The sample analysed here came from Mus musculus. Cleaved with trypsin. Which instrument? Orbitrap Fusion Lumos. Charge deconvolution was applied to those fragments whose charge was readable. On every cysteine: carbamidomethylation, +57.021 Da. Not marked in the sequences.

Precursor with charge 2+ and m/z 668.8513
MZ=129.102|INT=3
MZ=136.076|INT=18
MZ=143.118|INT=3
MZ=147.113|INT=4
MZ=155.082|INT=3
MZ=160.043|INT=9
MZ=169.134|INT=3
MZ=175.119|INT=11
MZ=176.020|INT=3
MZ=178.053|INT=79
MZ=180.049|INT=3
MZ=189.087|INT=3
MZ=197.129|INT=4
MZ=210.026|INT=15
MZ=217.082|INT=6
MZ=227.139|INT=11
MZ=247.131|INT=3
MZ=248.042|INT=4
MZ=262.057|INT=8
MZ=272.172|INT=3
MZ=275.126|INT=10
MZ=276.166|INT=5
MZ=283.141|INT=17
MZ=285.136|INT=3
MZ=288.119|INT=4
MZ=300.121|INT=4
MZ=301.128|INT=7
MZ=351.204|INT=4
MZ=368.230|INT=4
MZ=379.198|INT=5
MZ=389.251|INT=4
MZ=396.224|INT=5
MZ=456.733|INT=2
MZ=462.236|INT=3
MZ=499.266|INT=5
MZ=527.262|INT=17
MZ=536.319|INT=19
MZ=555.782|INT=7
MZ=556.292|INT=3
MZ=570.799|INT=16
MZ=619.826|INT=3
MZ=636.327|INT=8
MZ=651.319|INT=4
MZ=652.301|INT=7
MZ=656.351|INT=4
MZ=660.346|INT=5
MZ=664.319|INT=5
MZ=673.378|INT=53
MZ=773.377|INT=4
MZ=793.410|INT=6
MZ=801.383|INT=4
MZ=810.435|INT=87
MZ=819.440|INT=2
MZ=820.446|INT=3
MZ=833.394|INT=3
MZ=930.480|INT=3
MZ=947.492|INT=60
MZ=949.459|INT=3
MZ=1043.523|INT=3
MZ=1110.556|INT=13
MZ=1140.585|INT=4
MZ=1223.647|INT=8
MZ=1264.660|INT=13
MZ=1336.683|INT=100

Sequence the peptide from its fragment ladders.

The precursor appears at m/z 668.8513 with charge 2+; its neutral mass is 1335.688 Da.

We read the y series from the C-terminus, starting from water plus a proton (19.018):
y1 175.119: +156.101 = R
y2 276.166: +101.047 = T
y3 389.251: +113.085 = L/I
y4 536.319: +147.068 = F
y5 673.378: +137.059 = H
y6 810.435: +137.057 = H
y7 947.492: +137.057 = H
y8 1110.556: +163.064 = Y
y9 1223.647: +113.091 = L/I
Whole peptide (MH+) minus the last y ion: 113.05 = A with the terminal +42.01

Reading the b ions from the N-terminus, with a proton (1.007) as the start:
b(n) 227.139: +226.132 = a gap, not read here
b(n) 527.262: +300.123 = a gap, perhaps H + Y, or N + W
b(n) 664.319: +137.057 = H
b(n) 801.383: +137.064 = H

We match the spectrum to (ac)-ALYHHHFITR, calculated mass 1335.684 Da. The masses do not tell L from I, so that choice is not read from the ladders.

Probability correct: 0.99
Marked peaks: immonium Y (136.076) | y1 (175.119) | b2 (227.139) | int(HH-CO) (247.131) | int(HH) (275.126) | y2 (276.166) | int(HF) (285.136) | int(YH) (301.128) | y3 (389.251) | a4 (499.266) | b4 (527.262) | y4 (536.319) | y8++ (555.782) | a5 (636.327) | y5-NH3 (656.351) | b5 (664.319) | y5 (673.378) | y6-NH3 (793.410) | b6 (801.383) | y6 (810.435) | y7 (947.492) | b8-H2O (1043.523) | y8 (1110.556) | y9 (1223.647) | p (1336.683)